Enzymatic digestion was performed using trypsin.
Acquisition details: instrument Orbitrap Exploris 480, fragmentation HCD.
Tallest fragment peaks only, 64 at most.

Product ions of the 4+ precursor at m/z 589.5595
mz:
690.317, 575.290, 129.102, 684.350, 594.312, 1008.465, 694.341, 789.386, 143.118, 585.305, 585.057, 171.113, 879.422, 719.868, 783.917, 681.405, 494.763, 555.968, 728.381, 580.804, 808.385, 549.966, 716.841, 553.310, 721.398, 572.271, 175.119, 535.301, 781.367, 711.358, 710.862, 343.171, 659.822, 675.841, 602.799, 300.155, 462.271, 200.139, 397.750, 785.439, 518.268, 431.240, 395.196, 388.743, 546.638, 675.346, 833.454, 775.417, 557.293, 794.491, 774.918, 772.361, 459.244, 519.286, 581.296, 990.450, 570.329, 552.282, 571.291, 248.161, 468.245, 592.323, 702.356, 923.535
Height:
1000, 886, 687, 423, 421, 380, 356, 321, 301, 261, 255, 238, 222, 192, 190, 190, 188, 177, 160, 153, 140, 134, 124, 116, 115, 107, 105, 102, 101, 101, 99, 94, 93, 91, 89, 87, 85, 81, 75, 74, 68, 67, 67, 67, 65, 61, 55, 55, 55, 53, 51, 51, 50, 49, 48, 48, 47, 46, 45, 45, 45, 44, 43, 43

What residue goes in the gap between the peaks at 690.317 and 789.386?
The match is valine (V): gap 99.069, residue mass 99.068.

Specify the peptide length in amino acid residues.
Residues: 22.

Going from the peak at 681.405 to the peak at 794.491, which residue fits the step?
Gap of 113.086 observed, consistent with residue mass 113.084 for leucine or isoleucine (L/I).

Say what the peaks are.
175.119 = y1, 431.240 = y4, 518.268 = y5, 575.290 = y6, 690.317 = y7, 789.386 = y8, 395.196 = y8^2, 459.244 = y9^2, 494.763 = y10^2, 552.282 = y11^2, 602.799 = y12^2, 659.822 = y13^2, 716.841 = y14^2, 781.367 = y15^2, 557.293 = y21^4, 343.171 = b3, 553.310 = b5, 681.405 = b6, 794.491 = b7, 397.750 = b7^2, 923.535 = b8, 462.271 = b8^2, 519.286 = b9^2, 684.350 = b12^2, 719.868 = b13^2, 783.917 = b14^2, 833.454 = b15^2, 555.968 = b15^3, 594.312 = b16^3, 772.361 = y8-NH3, 535.301 = b5-H2O, 388.743 = b7-H2O^2, 675.346 = b12-H2O^2, 675.841 = b12-NH3^2, 710.862 = b13-H2O^2, 711.358 = b13-NH3^2, 774.918 = b14-H2O^2, 585.057 = precursor-H2O^4, 585.305 = precursor-NH3^4, 200.139 = internal-AK, 775.417 = b14-H2O^2 isotope

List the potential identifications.
EGRPIKIENNTDAKVN[Deamidated]GSANAR, 0.99